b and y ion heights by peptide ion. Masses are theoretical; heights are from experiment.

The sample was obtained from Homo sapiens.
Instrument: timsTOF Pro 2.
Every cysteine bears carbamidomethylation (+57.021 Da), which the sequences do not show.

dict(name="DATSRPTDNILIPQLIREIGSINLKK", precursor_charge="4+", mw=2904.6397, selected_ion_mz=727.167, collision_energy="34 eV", ions=[(365.180, 348, "b7^2"), (479.715, 328, "b9^2"), (502.335, 264, "y4"), (531.252, 331, "b5"), (536.257, 291, "b10^2"), (592.799, 351, "b11^2"), (649.341, 361, "b12^2"), (702.451, 294, "y6"), (729.353, 354, "b7"), (756.467, 274, "y13^2"), (804.993, 1000, "y14^2"), (861.535, 351, "y15^2"), (918.077, 441, "y16^2"), (958.422, 391, "b9"), (974.620, 301, "y17^2"), (1071.506, 395, "b10"), (1184.591, 281, "b11")])

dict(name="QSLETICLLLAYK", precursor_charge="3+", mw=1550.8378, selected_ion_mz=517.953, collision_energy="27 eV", ions=[(381.213, 478, "y3"), (494.297, 1000, "y4"), (559.272, 451, "b5"), (607.381, 299, "y5"), (720.465, 777, "y6"), (880.496, 495, "y7"), (945.471, 266, "b8")])

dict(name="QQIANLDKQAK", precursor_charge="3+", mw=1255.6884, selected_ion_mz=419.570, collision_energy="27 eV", ions=[(370.208, 820, "b3"), (408.732, 718, "y7^2"), (444.251, 1000, "y8^2"), (456.251, 141, "b8^2"), (474.303, 519, "y4"), (589.330, 609, "y5"), (702.414, 680, "y6"), (816.457, 622, "y7"), (1000.579, 256, "y9")])

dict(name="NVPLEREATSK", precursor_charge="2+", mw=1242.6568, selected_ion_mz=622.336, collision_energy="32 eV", ions=[(214.119, 707, "b2"), (234.145, 547, "y2"), (335.193, 552, "y3"), (535.272, 215, "y5"), (691.373, 271, "y6"), (820.416, 309, "y7"), (838.442, 514, "b7"), (909.479, 276, "b8"), (933.500, 536, "y8"), (1010.527, 558, "b9"), (1030.553, 1000, "y9"), (1097.559, 508, "b10")])